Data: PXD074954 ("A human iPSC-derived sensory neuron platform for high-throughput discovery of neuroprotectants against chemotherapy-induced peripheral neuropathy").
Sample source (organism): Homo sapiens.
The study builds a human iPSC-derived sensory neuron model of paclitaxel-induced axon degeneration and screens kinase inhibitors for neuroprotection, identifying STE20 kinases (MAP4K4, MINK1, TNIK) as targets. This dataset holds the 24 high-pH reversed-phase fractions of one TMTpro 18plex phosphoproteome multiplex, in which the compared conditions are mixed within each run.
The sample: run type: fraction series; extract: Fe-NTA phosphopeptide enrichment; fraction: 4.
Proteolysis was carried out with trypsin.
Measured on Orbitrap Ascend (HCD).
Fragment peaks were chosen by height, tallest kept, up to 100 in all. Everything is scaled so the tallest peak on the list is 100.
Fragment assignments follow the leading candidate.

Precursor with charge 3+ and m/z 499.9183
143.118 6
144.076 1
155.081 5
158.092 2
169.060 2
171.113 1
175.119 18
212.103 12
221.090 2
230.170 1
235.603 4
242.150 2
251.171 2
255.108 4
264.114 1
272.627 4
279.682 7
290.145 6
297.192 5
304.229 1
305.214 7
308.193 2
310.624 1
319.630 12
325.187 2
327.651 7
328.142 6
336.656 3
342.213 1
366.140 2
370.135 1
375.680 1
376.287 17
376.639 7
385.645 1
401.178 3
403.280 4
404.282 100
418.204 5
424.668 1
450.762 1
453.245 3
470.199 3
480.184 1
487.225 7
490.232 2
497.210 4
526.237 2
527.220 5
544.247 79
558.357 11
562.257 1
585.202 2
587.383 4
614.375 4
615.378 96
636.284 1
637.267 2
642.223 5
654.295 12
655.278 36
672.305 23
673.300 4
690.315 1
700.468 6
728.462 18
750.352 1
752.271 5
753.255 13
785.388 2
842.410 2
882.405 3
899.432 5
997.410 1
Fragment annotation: 175.12 [y(1) +R] | 290.15 [y(2) +D] | 418.20 [y(3) +Q] | 585.20 [y(4) +S(+79.97)] | 642.22 [y(5) +G] | 385.65 [y(6)++ +Q] | 997.41 [y(9) +GGL] | 404.28 [b(1) +(+304.21)-V] | 558.36 [b(3) +PG] | 615.38 [b(4) +G] | 728.46 [b(5) +L] | 158.09 [y(1)-NH3] | 401.18 [y(3)-NH3] | 487.23 [y(4)-H3PO4] | 544.25 [y(5)-H3PO4] | 272.63 [y(5)-H3PO4++] | 672.31 [y(6)-H3PO4] | 752.27 [y(6)-H2O] | 753.26 [y(6)-NH3] | 336.66 [y(6)-H3PO4++] | 376.64 [y(6)-H2O++] | 785.39 [y(7)-H3PO4] | 842.41 [y(8)-H3PO4] | 899.43 [y(9)-H3PO4] | 376.29 [a(1)] | 587.38 [a(4)] | 700.47 [a(5)] | 143.12 [int GL-CO] | 155.08 [int PG] | 171.11 [int GL] | 212.10 [int PGG] | 242.15 [int LQ] | 325.19 [int PGGL] | 453.25 [int PGGLQ] | 305.21 [tag ion]
Top candidate: (+304.21)-VPGGLQGS(+79.97)QDR (confidence 99%)
Modified residues: a TMTpro tag on the N-terminus and phosphorylation on S8
From protein: YLP motif-containing protein 1 (YLPM1, P49750)
Organism: Homo sapiens
Precursor neutral mass: 1496.733 Da
Order not shown by the fragments: none